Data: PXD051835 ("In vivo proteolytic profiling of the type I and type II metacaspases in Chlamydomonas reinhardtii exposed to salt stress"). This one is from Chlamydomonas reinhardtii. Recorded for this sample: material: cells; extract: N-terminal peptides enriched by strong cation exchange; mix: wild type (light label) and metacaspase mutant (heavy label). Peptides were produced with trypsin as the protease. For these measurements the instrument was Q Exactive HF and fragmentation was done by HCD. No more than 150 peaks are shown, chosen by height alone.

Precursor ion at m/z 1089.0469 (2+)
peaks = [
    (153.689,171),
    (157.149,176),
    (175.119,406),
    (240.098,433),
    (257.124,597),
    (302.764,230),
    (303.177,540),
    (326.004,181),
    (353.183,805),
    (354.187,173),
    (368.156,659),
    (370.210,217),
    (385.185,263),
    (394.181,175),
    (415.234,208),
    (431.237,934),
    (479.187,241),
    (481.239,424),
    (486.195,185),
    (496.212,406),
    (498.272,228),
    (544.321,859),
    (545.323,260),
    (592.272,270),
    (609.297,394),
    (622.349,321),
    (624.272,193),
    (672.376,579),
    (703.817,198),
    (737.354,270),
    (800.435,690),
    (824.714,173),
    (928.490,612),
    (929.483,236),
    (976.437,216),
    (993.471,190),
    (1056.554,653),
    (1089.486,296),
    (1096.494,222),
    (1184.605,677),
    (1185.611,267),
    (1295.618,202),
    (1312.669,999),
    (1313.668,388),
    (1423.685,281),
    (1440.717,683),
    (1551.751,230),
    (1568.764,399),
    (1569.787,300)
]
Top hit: [Gln->pyro-Glu]-QLQQQQQQQQQQQLQQR (prob. 0.99)
Modifications: cyclisation to pyroglutamate on the N-terminus | Formula: C88H145N33O32 | Monoisotopic mass: 2176.0733 Da | Mass error: +2.7 ppm | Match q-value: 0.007 | Protein: SET domain-containing protein (CHLRE_17g742700v5, A0A2K3CRV2) | Protein's organism: Chlamydomonas reinhardtii | Order taken from the database: Q1-Q3
Labelled peaks: 175.12 (y1+) | 303.18 (y2+) | 431.24 (y3+) | 544.32 (y4+) | 672.38 (y5+) | 800.44 (y6+) | 928.49 (y7+) | 1056.55 (y8+) | 1184.61 (y9+) | 1312.67 (y10+) | 1440.72 (y11+) | 1568.76 (y12+) | 353.18 (b3+) | 481.24 (b4+) | 609.30 (b5+) | 737.35 (b6+) | 993.47 (b8+) | 1423.69 (y11-NH3+) | 1551.75 (y12-NH3+) | 592.27 (b5-NH3+) | 976.44 (b8-NH3+) | 257.12 (internal-QQ) | 370.21 (internal-LQQ) | 354.19 (b3+ M+1) | 545.32 (y4+ M+1) | 1185.61 (y9+ M+1) | 1313.67 (y10+ M+1)